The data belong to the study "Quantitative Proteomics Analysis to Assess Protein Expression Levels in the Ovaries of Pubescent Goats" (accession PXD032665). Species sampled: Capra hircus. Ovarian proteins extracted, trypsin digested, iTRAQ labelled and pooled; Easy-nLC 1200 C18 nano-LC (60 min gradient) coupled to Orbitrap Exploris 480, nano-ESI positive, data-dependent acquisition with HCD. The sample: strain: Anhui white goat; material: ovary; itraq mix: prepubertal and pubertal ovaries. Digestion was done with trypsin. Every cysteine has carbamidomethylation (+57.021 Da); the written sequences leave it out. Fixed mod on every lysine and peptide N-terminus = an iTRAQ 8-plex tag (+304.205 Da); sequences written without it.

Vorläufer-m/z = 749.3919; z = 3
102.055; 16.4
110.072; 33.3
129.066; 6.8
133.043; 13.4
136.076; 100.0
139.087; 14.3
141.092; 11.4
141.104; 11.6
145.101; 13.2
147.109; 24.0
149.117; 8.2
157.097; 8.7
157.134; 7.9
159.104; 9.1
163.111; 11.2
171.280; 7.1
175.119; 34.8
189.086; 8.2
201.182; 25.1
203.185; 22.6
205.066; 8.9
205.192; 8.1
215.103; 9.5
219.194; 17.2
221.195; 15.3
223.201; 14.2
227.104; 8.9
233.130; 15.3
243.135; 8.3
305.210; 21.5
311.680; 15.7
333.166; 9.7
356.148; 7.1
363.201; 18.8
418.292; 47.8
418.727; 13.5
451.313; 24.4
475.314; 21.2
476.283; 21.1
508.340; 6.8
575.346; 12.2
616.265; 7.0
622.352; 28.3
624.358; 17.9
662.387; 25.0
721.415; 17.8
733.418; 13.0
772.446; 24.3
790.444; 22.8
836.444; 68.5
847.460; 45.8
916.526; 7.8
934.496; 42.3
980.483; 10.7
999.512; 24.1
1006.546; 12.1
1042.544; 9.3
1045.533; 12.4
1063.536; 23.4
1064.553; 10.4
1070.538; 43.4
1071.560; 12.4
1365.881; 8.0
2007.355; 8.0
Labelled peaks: immonium Y at 136.076 | b5 at 836.444 | b1 at 418.292 | y9 at 847.460 | b7 at 1070.538 | y10 at 934.496 | y1 at 175.119 | b3 at 622.352 | y6 at 662.387 | y8-H2O at 772.446 | b6 at 999.512 | y11 at 1063.536 | y8 at 790.444 | whole tag at 305.210 | b2 at 475.314 | y4 at 476.283 | y3 at 363.201 | b4 at 721.415 | immonium E at 102.055 | y7 at 733.418 | y11-H2O at 1045.533 | y5 at 575.346 | b7-CH4SO at 1006.546 | int. VD at 215.103 | a7 at 1042.544 | int. LE at 243.135 | int. ST at 189.086 | int. GA at 129.066
Candidate peptides:
* IGM[+15.9949]VDYALESGGASVISTR 0.99
Mods: oxidation on M3 | Formula: C89[13C]7H160N25[15N]O33S | Theoretical neutral mass: 2245.1567 Da | Precursor error: -1.3 ppm | Intensity explained: 61% | Bond coverage: 17 of 18 | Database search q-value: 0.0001 | Observed mass: 2245.154 Da | Order not fixed by the main ion series: S17-T18